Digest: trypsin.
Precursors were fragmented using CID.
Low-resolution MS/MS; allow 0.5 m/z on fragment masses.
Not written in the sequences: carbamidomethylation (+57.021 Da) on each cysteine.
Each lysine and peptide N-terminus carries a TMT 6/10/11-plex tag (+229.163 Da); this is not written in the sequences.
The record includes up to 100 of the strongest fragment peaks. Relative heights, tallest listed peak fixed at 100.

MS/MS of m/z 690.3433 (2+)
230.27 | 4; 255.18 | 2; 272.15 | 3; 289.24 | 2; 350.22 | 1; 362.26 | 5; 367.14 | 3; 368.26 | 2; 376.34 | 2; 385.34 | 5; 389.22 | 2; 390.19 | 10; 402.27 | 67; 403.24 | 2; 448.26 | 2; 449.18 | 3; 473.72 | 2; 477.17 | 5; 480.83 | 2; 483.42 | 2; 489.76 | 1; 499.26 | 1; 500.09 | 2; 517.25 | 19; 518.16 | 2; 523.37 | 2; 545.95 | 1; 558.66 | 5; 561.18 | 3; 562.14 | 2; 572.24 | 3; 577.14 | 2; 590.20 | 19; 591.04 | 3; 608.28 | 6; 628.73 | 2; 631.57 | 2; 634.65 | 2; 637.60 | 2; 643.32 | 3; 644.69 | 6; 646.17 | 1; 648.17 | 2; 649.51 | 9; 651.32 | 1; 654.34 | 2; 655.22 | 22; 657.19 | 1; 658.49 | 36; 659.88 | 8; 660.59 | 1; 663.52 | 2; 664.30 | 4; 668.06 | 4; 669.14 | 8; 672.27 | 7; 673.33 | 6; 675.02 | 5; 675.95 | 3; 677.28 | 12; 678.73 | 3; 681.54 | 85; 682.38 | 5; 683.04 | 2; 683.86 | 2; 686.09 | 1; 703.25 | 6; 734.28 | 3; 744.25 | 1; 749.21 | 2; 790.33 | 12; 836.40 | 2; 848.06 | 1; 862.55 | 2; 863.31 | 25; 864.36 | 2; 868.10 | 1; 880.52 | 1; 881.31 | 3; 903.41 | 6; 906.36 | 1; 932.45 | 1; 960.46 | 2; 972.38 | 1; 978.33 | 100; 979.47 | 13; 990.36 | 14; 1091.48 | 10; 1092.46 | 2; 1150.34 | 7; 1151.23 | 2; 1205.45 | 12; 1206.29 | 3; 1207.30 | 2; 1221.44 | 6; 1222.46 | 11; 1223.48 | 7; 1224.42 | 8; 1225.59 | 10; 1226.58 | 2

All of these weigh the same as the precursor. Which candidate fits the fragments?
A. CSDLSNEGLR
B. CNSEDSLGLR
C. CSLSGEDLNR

Candidate C, CSLSGEDLNR.

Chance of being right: 0.99
Matched peaks:
289.24	y2
402.27	y3
517.25	y4
703.25	y6
790.33	y7
903.41	y8
990.36	y9
390.19	b1
477.17	b2
590.20	b3
677.28	b4
734.28	b5
863.31	b6
978.33	b7
1091.48	b8
1205.45	b9
272.15	y2-NH3
500.09	y4-NH3
572.24	b3-H2O
960.46	b7-H2O
362.26	a1
449.18	a2
681.54	parent-H2O++
403.24	y3 isotope
518.16	y4 isotope
591.04	b3 isotope
864.36	b6 isotope
979.47	b7 isotope
1092.46	b8 isotope
1206.29	b9 isotope